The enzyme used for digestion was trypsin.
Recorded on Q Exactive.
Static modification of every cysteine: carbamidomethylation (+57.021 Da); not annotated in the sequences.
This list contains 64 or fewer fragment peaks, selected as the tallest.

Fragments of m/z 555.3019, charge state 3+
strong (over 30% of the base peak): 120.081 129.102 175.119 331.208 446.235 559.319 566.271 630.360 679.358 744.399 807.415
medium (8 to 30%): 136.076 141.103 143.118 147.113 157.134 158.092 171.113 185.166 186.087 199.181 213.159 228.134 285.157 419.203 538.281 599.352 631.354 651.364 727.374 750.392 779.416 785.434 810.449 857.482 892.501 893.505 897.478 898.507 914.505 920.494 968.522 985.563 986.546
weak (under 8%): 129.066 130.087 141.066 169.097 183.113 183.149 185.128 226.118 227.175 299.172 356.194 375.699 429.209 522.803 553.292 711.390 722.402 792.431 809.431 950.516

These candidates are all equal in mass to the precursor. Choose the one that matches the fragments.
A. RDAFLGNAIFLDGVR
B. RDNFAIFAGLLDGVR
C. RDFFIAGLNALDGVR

C, that is, RDFFIAGLNALDGVR. Ion types: b and y; matched: 5 for A, 5 for B and 16 for C.

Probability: 99%
Fragment annotation: 120.081 -> immonium F | 129.066 -> int(AG) | 143.118 -> int(GL-28) | 157.134 -> int(IA-28) | 158.092 -> y1-17 | 171.113 -> int(GL) | 175.119 -> y1 | 185.128 -> int(IA) | 186.087 -> int(NA) | 228.134 -> int(LN) | 285.157 -> int(GLN) | 299.172 -> int(LNA) | 331.208 -> y3 | 356.194 -> int(AGLN) | 375.699 -> b6(2+) | 419.203 -> b3 | 429.209 -> y4-17 | 446.235 -> y4 | 538.281 -> a4 | 553.292 -> b10(2+) | 559.319 -> y5 | 566.271 -> b4 | 630.360 -> y6 | 651.364 -> a5 | 679.358 -> b5 | 722.402 -> a6 | 727.374 -> y7-17 | 744.399 -> y7 | 750.392 -> b6 | 779.416 -> a7 | 807.415 -> b7 | 857.482 -> y8 | 892.501 -> a8 | 893.505 -> a8 iso1 | 897.478 -> y9-17 | 914.505 -> y9 | 920.494 -> b8 | 968.522 -> y10-17